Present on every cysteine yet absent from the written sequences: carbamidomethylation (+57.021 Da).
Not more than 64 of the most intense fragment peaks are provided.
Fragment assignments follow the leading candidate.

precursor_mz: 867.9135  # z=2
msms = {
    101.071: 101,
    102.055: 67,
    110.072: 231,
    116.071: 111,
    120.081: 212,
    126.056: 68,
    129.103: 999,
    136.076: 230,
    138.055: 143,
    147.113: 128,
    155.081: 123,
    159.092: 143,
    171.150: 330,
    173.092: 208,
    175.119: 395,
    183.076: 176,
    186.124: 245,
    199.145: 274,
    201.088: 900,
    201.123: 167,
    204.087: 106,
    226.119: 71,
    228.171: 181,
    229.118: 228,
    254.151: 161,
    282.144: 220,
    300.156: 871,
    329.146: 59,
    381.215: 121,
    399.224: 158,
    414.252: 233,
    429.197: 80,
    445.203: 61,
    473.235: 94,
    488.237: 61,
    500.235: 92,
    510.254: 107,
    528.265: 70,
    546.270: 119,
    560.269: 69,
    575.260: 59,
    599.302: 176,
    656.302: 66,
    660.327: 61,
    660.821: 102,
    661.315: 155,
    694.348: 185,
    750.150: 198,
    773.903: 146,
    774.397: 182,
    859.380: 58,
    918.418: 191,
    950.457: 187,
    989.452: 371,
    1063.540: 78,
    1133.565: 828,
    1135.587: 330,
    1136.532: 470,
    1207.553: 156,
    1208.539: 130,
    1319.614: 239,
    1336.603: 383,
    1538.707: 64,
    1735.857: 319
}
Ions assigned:
116.071 y1 +P
473.235 y5
560.269 y6 +S
661.315 y7 +T
918.418 y9 +EQ
989.452 y10 +A
1136.532 y11 +F
1207.553 y12 +A
1336.603 y13 +E
201.088 b2 +EA
300.156 b3 +V
399.224 b4 +V
528.265 b5 +E
599.302 b6 +A
1319.614 b13
183.076 b2-H2O
282.144 b3-H2O
381.215 b4-H2O
510.254 b5-H2O
102.055 a1
173.092 a2
171.150 int. VV-CO
186.124 int. GK
199.145 int. VV
201.123 int. VE-CO
229.118 int. VE
329.146 int. AEQ
101.071 immonium Q
120.081 immonium F
What it could be:
* EAVVEAFAEQTSGDGKP (near certain)
Modifications: none
Elemental formula: C74H115N19O29
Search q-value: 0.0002
Protein: G-actin binding protein, putative (Tb04.1H19.700, Q584F2)
Residues: 304-320
Species: Trypanosoma brucei
Residues whose order the peaks leave open: E1-A2, E9-Q10, D14-K16

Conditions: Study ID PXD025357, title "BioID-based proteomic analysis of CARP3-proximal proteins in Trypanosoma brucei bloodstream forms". This sample is of Trypanosoma brucei origin. Experimental condition: material: cells; time: bloodstream form. Protease: trypsin. The mass spectrometer was Q Exactive. Where isotope peaks gave a fragment's charge, it was converted to its singly charged m/z.